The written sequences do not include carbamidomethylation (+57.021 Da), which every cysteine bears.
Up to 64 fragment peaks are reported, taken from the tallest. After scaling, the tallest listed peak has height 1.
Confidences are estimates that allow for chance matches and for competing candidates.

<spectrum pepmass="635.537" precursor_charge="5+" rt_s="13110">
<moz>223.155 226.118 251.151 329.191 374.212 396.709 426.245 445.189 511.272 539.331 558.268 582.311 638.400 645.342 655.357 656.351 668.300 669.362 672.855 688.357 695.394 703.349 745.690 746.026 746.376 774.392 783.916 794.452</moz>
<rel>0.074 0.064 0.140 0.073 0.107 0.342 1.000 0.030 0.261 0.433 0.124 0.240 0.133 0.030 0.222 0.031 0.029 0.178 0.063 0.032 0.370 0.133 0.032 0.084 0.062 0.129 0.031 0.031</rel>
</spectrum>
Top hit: LCANVPAQHAIQTALGGYQSINDLVLPPGR
P(correct): 60%
Observed mass: 3172.649 Da
Fragment matches: 329.191: y3; 426.245: y4; 539.331: y5; 558.268: b5; 638.400: y6

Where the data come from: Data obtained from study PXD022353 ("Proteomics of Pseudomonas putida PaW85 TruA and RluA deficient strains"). The specimen is from Pseudomonas putida KT2440. Conditions of this sample: strain: PaW85 (KT2440 isogenic); material: whole cells; genotype: wild type; medium: M9 glucose + casamino acids; time: mid-log phase. The proteins underwent trypsin digestion. The experiment used LTQ Orbitrap XL as its mass spectrometer.